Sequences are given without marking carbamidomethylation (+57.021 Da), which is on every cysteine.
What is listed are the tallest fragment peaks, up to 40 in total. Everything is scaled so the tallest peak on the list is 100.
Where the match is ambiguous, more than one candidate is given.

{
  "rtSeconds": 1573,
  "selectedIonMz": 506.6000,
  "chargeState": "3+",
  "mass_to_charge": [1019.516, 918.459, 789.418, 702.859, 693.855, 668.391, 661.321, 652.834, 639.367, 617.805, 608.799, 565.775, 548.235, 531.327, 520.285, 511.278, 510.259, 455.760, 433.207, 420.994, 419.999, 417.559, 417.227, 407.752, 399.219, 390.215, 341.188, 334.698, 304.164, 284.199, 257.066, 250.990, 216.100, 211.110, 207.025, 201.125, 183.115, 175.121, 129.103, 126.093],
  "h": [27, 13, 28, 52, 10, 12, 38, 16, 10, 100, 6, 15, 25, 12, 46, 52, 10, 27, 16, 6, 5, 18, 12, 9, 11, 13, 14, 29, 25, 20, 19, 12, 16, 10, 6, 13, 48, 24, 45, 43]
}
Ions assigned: 175.121 is y1 +R, 304.164 is y2 +E, 433.207 is y3 +E, 548.235 is y4 +D, 661.321 is y5 +L, 789.418 is y6 +K, 918.459 is y7 +E, 1019.516 is y8 +T, 510.259 is y8++, 617.805 is y10++ +SQ, 284.199 is b2 +(ac)-LK, 565.775 is y9-NH3++, 608.799 is y10-H2O++
Candidate: (ac)-LKSQTEKLDEER - fair; else LK(ac)SQTEKLDEER - speculative
Too few site-determining ions to place the modification firmly.
Protein's organism: Homo sapiens

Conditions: The sample derives from Homo sapiens. Proteolytic enzyme: trypsin. Spectra were acquired by HCD fragmentation.